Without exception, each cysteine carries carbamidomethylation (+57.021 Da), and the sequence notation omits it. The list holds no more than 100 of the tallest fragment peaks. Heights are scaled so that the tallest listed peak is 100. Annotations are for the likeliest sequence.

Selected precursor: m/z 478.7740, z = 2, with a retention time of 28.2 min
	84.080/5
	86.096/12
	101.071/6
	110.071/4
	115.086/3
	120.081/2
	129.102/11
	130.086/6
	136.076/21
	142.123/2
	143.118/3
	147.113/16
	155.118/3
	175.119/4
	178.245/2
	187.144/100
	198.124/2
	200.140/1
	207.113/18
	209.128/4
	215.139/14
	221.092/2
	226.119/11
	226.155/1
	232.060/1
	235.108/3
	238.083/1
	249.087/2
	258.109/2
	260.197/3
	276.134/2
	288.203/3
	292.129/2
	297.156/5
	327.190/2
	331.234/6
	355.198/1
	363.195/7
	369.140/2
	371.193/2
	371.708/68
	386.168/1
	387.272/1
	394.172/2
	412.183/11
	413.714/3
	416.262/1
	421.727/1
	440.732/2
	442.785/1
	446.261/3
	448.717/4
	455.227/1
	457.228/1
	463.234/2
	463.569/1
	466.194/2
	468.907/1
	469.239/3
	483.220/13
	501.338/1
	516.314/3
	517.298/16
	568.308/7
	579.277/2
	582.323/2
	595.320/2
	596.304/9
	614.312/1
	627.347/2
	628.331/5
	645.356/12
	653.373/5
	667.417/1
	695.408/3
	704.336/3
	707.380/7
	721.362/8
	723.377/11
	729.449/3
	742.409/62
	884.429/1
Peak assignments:
- y1, 147.113
- y2, 260.197
- y3, 331.234
- y4, 446.261
- y5, 517.298
- y6, 645.356
- y7, 742.409
- y7++, 371.708
- b2, 215.139
- y1-H2O, 129.102
- y1-NH3, 130.086
- y6-H2O, 627.347
- y6-NH3, 628.331
- y7-NH3++, 363.195
- a2, 187.144
- internal PQ-CO, 198.124
- internal PQ, 226.119
- internal ADA, 258.109
- internal PQA, 297.156
- internal ADAL, 371.193
- internal QADA, 386.168
- internal PQAD, 412.183
- internal PQADA, 483.220
- internal PQADAL, 596.304
- immonium K-NH3, 84.080
- immonium L/I, 86.096
- immonium Q, 101.071
Proposed sequence: TIPQADALK - very strong
Mods: none
Chemical formula: C42H73N11O14
Calculated mass: 955.5338 Da
Precursor mass error: -0.4 ppm
Cleavages seen: 7 of 8
Species: Prevotella intermedia
Order not fixed by the main ion series: T1-I2

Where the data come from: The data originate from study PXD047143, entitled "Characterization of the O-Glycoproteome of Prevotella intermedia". The sample originates from Prevotella intermedia ATCC 25611 = DSM 20706. Recorded for this sample: strain: ATCC 25611. Proteins were subjected to digestion with trypsin. Which instrument? Orbitrap Fusion Lumos.